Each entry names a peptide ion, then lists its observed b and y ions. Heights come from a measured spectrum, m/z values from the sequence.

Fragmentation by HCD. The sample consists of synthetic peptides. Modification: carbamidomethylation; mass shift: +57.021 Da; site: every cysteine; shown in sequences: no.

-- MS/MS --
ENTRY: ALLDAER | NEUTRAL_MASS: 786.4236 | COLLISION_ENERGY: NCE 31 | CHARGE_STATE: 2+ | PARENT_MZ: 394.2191
#Ion m/z	rel. int.	label
175.1190	23	y1
185.1284	25	b2
304.1616	3	y2
375.1987	57	y3
490.2256	59	y4
603.3097	100	y5
716.3937	5	y6

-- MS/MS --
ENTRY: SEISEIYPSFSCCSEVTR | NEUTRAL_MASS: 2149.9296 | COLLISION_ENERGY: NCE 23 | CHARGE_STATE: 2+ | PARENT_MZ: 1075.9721
#Ion m/z	rel. int.	label
175.1190	2	y1
217.0819	3	b2
276.1666	3	y2
330.1660	8	b3
375.2350	2	y3
417.1980	2	b4
546.2406	17	b5
659.3246	32	b6
665.2817	5	y11++
746.8134	10	y12++
803.3554	2	y13++
822.3880	31	b7
911.3710	8	y7
919.4407	2	b8
967.9348	5	y16++
998.4030	11	y8
1145.4714	3	y9
1153.5411	4	b10
1232.5034	4	y10
1329.5562	100	y11
1492.6195	36	y12
1605.7036	5	y13

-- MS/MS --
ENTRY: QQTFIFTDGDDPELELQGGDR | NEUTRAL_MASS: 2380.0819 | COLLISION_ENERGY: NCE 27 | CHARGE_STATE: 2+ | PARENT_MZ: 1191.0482
#Ion m/z	rel. int.	label
175.1190	16	y1
257.1244	27	b2
347.1674	8	y3
358.1721	9	b3
404.1888	40	y4
505.2405	19	b4
532.2474	27	y5
618.3246	27	b5
645.3315	35	y6
765.3930	8	b6
774.3741	28	y7
866.4407	10	b7
882.3896	8	y16++
887.4581	18	y8
981.4677	6	b8
1062.9896	7	y19++
1113.5535	100	y10
1228.5804	32	y11
1268.5430	13	b11
1400.6288	46	y13
1515.6558	41	y14
1616.7035	50	y15
1763.7719	81	y16
1876.8560	20	y17

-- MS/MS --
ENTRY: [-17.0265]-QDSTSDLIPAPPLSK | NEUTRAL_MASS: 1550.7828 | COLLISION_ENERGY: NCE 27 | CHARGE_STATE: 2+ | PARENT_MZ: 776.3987
#Ion m/z	rel. int.	label
147.1128	4	y1
234.1448	1	y2
415.1460	18	b4
444.2816	2	y4
502.1780	3	b5
541.3344	36	y5
612.3715	2	y6
617.2050	44	b6
709.4243	100	y7
730.2890	26	b7
822.5084	14	y8
843.3730	6	b8
935.5924	4	y9
1050.6194	3	y10
1137.6514	1	y11

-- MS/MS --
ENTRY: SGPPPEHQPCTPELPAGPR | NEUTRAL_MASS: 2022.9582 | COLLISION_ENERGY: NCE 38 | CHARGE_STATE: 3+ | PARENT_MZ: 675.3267
#Ion m/z	rel. int.	label
145.0608	6	b2
175.1190	4	y1
242.1135	11	b3
249.1452	8	y5++
272.1717	2	y2
329.1932	6	y3
339.1663	4	b4
400.2303	8	y4
418.7349	9	y8++
464.2196	3	b9++
497.2831	79	y5
544.2349	1	b10++
597.8004	2	y11++
610.3671	44	y6
702.3206	4	b7
739.4097	15	y7
830.3792	12	b8
836.4625	100	y8
843.4069	4	y15++
891.9332	27	y16++
937.5101	18	y9
1097.5408	8	y10
1194.5936	51	y11
1322.6521	4	y12
1459.7111	1	y13

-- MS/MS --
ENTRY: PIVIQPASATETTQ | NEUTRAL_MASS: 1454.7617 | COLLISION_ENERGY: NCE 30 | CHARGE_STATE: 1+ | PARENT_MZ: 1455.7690
#Ion m/z	rel. int.	label
147.0764	4	y1
211.1441	38	b2
248.1241	5	y2
310.2125	85	b3
423.2966	30	b4
478.2144	3	y4
551.3552	54	b5
579.2620	7	y5
648.4079	7	b6
719.4450	13	b7
737.3312	5	y7
806.4771	9	b8
877.5142	10	b9
905.4211	100	y9
978.5618	7	b10
1033.4796	10	y10
1107.6045	8	b11
1208.6521	4	b12

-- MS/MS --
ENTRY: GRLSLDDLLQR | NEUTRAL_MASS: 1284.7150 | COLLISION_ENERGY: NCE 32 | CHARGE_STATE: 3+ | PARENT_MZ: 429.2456
#Ion m/z	rel. int.	label
175.1190	21	y1
208.6344	4	y3++
214.1299	5	b2
265.1765	1	y4++
303.1775	49	y2
321.6821	1	b6++
327.2139	3	b3
379.1956	2	b7++
414.2459	25	b4
416.2616	100	y3
527.3300	17	b5
529.3456	22	y4
642.3569	24	b6
644.3726	21	y5
757.3839	90	b7
759.3995	13	y6
870.4680	10	b8

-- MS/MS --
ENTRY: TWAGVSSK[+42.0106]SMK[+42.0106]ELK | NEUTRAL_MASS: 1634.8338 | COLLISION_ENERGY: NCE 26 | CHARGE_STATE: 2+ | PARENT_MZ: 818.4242
#Ion m/z	rel. int.	label
147.1128	6	y1
260.1969	6	y2
288.1343	53	b2
359.1714	14	b3
389.2395	6	y3
416.1928	16	b4
474.2652	1	y7++
515.2612	10	b5
559.3450	8	y4
561.2972	6	y9++
602.2933	3	b6
610.8314	2	y10++
639.3421	3	y11++
674.8607	14	y12++
690.3855	8	y5
767.9003	5	y13++
777.4175	24	y6
947.5230	14	y7
1034.5551	27	y8
1121.5870	100	y9
1220.6555	12	y10
1277.6770	45	y11
1348.7141	61	y12
1376.6515	1	b12

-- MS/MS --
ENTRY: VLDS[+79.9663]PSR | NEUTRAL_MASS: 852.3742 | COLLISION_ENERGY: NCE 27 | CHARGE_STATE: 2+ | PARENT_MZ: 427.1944
#Ion m/z	rel. int.	label
175.1190	86	y1
213.1598	100	b2
328.1867	25	b3
526.2021	26	y4
641.2291	98	y5
754.3131	35	y6

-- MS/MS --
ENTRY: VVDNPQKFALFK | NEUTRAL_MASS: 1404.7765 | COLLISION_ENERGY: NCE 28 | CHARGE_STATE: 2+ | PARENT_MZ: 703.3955
#Ion m/z	rel. int.	label
147.1128	39	y1
199.1441	51	b2
294.1812	67	y2
314.1711	29	b3
407.2653	20	y3
428.2140	20	b4
441.2658	2	y7++
464.7480	4	b8++
478.3024	18	y4
489.7922	37	y8++
500.2665	6	b9++
525.2667	4	b5
546.8137	66	y9++
556.8086	2	b10++
604.3271	78	y10++
625.3708	24	y5
653.3253	8	b6
653.8613	50	y11++
753.4658	15	y6
781.4203	5	b7
881.5244	9	y7
928.4887	11	b8
978.5771	100	y8
999.5258	29	b9
1092.6200	19	y9
1112.6099	42	b10
1207.6470	66	y10
1259.6783	15	b11
1306.7155	3	y11

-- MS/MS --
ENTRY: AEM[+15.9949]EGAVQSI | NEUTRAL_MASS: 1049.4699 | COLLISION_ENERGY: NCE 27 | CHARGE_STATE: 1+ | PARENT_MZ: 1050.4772
#Ion m/z	rel. int.	label
132.1019	1	y1
201.0870	2	b2
347.1925	11	y3
348.1224	19	b3
446.2609	6	y4
477.1650	12	b4
517.2980	2	y5
534.1865	20	b5
574.3195	5	y6
605.2236	100	b6
703.3621	5	y7
704.2920	82	b7
832.3505	27	b8
850.3975	7	y8
919.3826	15	b9